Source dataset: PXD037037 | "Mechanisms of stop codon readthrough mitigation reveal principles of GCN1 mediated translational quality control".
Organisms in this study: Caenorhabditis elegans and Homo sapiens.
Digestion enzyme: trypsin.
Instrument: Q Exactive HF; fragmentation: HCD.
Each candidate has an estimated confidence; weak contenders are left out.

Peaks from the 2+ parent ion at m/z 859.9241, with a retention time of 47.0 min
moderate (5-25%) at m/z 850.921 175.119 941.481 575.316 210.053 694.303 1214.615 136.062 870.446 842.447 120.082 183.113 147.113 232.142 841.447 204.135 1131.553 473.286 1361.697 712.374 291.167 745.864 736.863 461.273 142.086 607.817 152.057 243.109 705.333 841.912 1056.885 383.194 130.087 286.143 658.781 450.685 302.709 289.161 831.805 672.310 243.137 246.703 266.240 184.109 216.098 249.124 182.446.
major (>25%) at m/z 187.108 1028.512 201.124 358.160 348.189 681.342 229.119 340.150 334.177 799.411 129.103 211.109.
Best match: EVEFK[Carboxymethyl]SAASHNIGSGK [moderate]
Neutral mass: 1717.834 Da
Peaks accounted for: imm F at 120.082; y1-H2O at 129.103; y1-NH3 at 130.087; y1 at 147.113; y2-NH3 at 187.108; a2 at 201.124; y2 at 204.135; b2-H2O at 211.109; b2 at 229.119; y3 at 291.167; internal FK[Carboxymethyl] at 334.177; b3-H2O at 340.150; y4 at 348.189; b3 at 358.160; y5 at 461.273; y6 at 575.316; y12++ at 607.817; y13++ at 681.342; y7 at 712.374; y14-H2O++ at 736.863; y14++ at 745.864; y8 at 799.411; p-H2O++ at 850.921; y9 at 870.446; y10 at 941.481; y11 at 1028.512; y12 at 1214.615; y13 at 1361.697